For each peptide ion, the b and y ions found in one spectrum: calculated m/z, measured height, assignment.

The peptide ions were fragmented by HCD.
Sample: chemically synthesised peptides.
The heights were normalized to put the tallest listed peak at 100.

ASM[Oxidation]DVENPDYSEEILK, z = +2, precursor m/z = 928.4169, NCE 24
147.113 7 y1
159.076 1 b2
260.197 11 y2
306.112 5 b3
373.281 5 y3
421.139 29 b4
502.324 4 y4
520.207 33 b5
631.366 4 y5
649.250 19 b6
718.398 17 y6
763.293 26 b7
849.382 5 y14²⁺
860.345 1 b8
881.461 9 y7
892.898 2 y15²⁺
975.372 1 b9
996.488 5 y8
1093.541 100 y9
1138.436 3 b10
1207.584 40 y10
1225.468 1 b11
1336.627 50 y11
1354.510 1 b12
1435.695 7 y12
1483.553 1 b13
1550.722 9 y13
1596.637 1 b14

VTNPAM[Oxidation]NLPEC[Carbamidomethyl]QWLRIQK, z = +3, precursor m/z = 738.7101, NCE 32
147.113 28 y1
201.123 26 b2
275.171 8 y2
315.166 4 b3
388.255 14 y3
412.219 4 b4
544.357 17 y4
566.308 16 y8²⁺
630.830 4 y9²⁺
657.441 16 y5
679.356 84 y10²⁺
735.898 14 y11²⁺
792.919 20 y12²⁺
843.520 17 y6
857.419 9 b8
866.437 27 y13²⁺
901.956 22 y14²⁺
950.482 71 y15²⁺
970.479 8 b16²⁺
971.578 10 y7
1007.503 21 y16²⁺
1131.609 11 y8
1260.652 5 y9
1357.704 100 y10
1470.789 5 y11
1584.832 10 y12

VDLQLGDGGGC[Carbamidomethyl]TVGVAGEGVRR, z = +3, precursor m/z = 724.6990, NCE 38
175.119 26 y1
215.103 29 b2
244.159 2 y4²⁺
328.187 15 b3
372.709 2 y7²⁺
422.243 2 y8²⁺
450.754 4 y9²⁺
456.245 7 b4
487.310 10 y4
500.288 4 y10²⁺
550.812 5 y11²⁺
569.329 2 b5
630.828 3 y12²⁺
659.338 6 y13²⁺
673.374 2 y6
687.849 9 y14²⁺
716.360 100 y15²⁺
744.411 8 y7
773.873 13 y16²⁺
802.384 74 y17²⁺
843.480 2 y8
858.926 52 y18²⁺
900.501 6 y9
922.955 8 y19²⁺
979.497 3 y20²⁺
999.569 2 y10
1037.011 3 y21²⁺